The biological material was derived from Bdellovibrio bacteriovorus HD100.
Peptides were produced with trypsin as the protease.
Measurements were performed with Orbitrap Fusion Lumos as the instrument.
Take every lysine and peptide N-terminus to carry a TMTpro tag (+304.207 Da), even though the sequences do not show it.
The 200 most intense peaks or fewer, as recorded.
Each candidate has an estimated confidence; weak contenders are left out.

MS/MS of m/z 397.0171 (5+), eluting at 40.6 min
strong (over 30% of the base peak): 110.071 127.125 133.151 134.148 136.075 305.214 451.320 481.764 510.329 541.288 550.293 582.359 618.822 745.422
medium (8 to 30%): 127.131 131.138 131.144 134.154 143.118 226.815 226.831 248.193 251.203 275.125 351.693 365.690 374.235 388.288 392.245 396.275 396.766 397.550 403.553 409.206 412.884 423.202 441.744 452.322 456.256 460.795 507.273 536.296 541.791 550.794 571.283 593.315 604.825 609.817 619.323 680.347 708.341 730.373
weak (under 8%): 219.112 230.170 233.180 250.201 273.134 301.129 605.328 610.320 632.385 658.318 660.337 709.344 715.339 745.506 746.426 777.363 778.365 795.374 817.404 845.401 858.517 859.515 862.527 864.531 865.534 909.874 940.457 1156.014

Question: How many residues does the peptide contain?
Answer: 11 residues long.

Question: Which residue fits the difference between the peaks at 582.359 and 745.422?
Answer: Gap 163.063: tyrosine (Y), residue mass 163.063.

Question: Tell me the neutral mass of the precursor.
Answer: 1980.049 Da, from (m/z − 1.00728) × 5.

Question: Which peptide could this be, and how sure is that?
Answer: SDALRDHHYMK, 99%

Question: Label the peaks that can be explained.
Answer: y1 451.32 | imm. H 110.07 | whole tag 305.21 | b7++ 550.29 | y2 582.36 | imm. Y 136.08 | reporter 133.15 | reporter 134.15 | b8++ 618.82 | b6++ 481.76 | y3 745.42 | reporter 127.13 | b7-H2O++ 541.29 | b7++ iso1 550.79 | reporter 131.14 | b2 507.27 | b1 392.25 | reporter 131.14 | reporter 134.15 | reporter 127.13 | internal-DALR 456.26 | y4++ 441.74 | b8++ iso1 619.32 | b8+++ 412.88 | y1 iso1 452.32 | b7-H2O++ iso1 541.79 | b8-H2O++ 609.82 | internal-HH 275.13 | internal-HY-CO 273.13 | internal-HY 301.13 | b8-H2O++ iso1 610.32 | y3 iso1 746.43

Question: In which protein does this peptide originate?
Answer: N-acetyltransferase domain-containing protein (Bd2465, Q6MKD4), residues 77 to 87.